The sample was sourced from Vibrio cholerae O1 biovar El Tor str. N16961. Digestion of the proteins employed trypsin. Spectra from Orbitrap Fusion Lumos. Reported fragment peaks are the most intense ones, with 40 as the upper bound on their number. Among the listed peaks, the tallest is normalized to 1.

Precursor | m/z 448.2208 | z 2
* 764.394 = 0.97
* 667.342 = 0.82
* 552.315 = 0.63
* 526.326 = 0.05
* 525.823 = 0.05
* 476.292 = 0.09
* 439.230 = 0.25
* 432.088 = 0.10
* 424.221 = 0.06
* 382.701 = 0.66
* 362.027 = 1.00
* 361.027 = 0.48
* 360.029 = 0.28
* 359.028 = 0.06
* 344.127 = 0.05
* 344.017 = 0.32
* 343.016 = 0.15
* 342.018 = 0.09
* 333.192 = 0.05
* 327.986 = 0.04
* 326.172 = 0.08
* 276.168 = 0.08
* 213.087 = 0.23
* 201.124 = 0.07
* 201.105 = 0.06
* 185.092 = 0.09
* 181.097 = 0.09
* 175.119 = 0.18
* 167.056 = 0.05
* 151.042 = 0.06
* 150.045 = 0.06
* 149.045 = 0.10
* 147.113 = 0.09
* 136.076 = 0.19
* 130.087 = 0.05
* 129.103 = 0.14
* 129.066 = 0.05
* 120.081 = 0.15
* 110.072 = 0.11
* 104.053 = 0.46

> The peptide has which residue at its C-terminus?
R, that is, arginine.

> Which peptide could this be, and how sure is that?
1. MPDLYTR (prob. 0.99)

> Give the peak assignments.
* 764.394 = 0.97 [y6]
* 667.342 = 0.82 [y5]
* 552.315 = 0.63 [y4]
* 526.326 = 0.05 [n/a]
* 525.823 = 0.05 [n/a]
* 476.292 = 0.09 [n/a]
* 439.230 = 0.25 [y3]
* 432.088 = 0.10 [n/a]
* 424.221 = 0.06 [n/a]
* 382.701 = 0.66 [y6^2]
* 362.027 = 1.00 [n/a]
* 361.027 = 0.48 [n/a]
* 360.029 = 0.28 [n/a]
* 359.028 = 0.06 [n/a]
* 344.127 = 0.05 [b3]
* 344.017 = 0.32 [n/a]
* 343.016 = 0.15 [n/a]
* 342.018 = 0.09 [n/a]
* 333.192 = 0.05 [n/a]
* 327.986 = 0.04 [n/a]
* 326.172 = 0.08 [PDL internal]
* 276.168 = 0.08 [y2]
* 213.087 = 0.23 [PD internal]
* 201.124 = 0.07 [n/a]
* 201.105 = 0.06 [a2]
* 185.092 = 0.09 [PD-CO internal]
* 181.097 = 0.09 [n/a]
* 175.119 = 0.18 [y1]
* 167.056 = 0.05 [n/a]
* 151.042 = 0.06 [n/a]
* 150.045 = 0.06 [n/a]
* 149.045 = 0.10 [n/a]
* 147.113 = 0.09 [n/a]
* 136.076 = 0.19 [Y immonium]
* 130.087 = 0.05 [n/a]
* 129.103 = 0.14 [n/a]
* 129.066 = 0.05 [n/a]
* 120.081 = 0.15 [n/a]
* 110.072 = 0.11 [n/a]
* 104.053 = 0.46 [M immonium]

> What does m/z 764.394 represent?
The ion y6 accounts for m/z 764.394: the last 6 residues (PDLYTR), charge 1+.

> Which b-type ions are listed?
b3.

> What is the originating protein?
Na+/H+ antiporter subunit G (VC_A0152, Q9KN14), residues 26 to 32.

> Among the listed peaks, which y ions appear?
y1, y2, y3, y4, y5 and y6.